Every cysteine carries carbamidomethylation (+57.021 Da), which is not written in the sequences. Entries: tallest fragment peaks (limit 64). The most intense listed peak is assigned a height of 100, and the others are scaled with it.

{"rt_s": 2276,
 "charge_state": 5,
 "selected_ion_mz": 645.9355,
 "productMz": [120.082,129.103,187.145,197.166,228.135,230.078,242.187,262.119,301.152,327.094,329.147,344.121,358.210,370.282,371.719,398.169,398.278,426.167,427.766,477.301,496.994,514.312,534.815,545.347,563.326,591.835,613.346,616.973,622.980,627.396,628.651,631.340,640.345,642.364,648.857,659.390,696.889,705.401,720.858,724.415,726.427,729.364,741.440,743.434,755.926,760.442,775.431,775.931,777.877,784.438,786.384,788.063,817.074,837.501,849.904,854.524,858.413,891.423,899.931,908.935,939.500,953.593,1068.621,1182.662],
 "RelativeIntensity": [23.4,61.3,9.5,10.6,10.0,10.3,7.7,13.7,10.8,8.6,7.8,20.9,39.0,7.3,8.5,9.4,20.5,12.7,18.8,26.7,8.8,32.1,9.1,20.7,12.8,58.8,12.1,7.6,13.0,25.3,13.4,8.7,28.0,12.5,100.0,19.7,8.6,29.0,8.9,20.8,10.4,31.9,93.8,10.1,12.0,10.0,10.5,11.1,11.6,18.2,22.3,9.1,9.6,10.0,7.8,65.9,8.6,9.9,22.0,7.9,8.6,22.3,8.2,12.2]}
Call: KIGVFNTSGGSHSGQNSGTLNGGDVINLRPNK [99%]
Mods: none
Elemental formula: C135H221N45O47
Theoretical neutral mass: 3224.6286 Da
Matched intensity: 84%
Backbone bonds with an ion: 20 of 31
Organism: Homo sapiens
Residues the ladder does not order: K1-I2, G3-V4, S8-Q15, P30-K32
Peak annotations: y12++ = 648.857, y6+ = 741.440, y7+ = 854.524, y1-H2O+ = 129.103, y11++ = 591.835, y3+ = 358.210, y4+ = 514.312, b15++ = 729.364, y13++ = 705.401, y12-NH3++ = 640.345, y8++ = 477.301, y5+ = 627.396, imm F = 120.082, y8+ = 953.593, b16++ = 786.384, b19-H2O++ = 899.931, NGGD internal = 344.121, y6-NH3+ = 724.415, b5+ = 545.347, b4+ = 398.278, b6+ = 659.390, y7++ = 427.766, y15++ = 784.438, FN internal = 262.119, y10++ = 563.326, b6-NH3+ = 642.364, y11+ = 1182.662, y14++ = 755.926, b16-NH3++ = 777.877, y15-H2O++ iso1 = 775.931, y15-H2O++ = 775.431, GGD internal = 230.078, LN internal = 228.135, b7+ = 760.442, y7-NH3+ = 837.501, y9++ = 534.815, b18++ = 858.413, y13-NH3++ = 696.889, b7-H2O++ = 371.719, y9+ = 1068.621, b19++ = 908.935, b18-NH3++ = 849.904, GGDV internal = 329.147, b2+ = 242.187, a4+ = 370.282

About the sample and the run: The sample was obtained from Homo sapiens. The technique used to fragment the peptides was HCD.